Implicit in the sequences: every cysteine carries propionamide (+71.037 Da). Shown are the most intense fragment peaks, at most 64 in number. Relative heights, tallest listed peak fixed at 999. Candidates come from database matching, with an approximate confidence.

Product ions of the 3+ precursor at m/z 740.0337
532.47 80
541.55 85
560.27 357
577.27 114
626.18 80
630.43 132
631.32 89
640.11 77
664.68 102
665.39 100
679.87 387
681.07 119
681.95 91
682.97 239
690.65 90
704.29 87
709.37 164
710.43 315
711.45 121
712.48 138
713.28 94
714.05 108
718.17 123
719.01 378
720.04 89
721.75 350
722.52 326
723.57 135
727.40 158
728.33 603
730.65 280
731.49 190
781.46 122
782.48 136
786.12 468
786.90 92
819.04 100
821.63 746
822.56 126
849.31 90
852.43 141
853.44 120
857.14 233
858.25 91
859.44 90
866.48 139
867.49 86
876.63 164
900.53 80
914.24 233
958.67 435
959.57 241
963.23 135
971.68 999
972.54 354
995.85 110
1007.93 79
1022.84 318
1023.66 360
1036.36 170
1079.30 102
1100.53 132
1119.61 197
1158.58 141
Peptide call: FEDNAAVIVDDEGVPKGSEVK
Match probability: 0.90
Modifications: none | Calculated monoisotopic mass: 2217.0801 Da | Backbone bonds with an ion: 7 of 20 | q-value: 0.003
Assignments:
- 900.53: y(9)+
- 679.87: y(13)++
- 786.12: y(15)++ +VI
- 821.63: y(16)++ +A
- 857.14: y(17)++ +A
- 914.24: y(18)++ +N
- 971.68: y(19)++ +D
- 577.27: b(5)+
- 630.43: y(12)++ or y(6)-NH3+
- 727.40: y(7)-NH3+ or y(14)-H2O++
- 1036.36: y(20)++ or b(20)++

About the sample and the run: Sample details: run type: fraction series; organism: Methanosaeta and Candidatus Velamenicoccus archaeovorus (enrichment culture); material: cells; medium: methanogenic medium with limonene as carbon source; fraction: gel slice 10. Proteins were cut into peptides with trypsin. The spectra come from LTQ Orbitrap Velos, and fragmentation was by CID. Fragment m/z values are accurate only to about 0.5.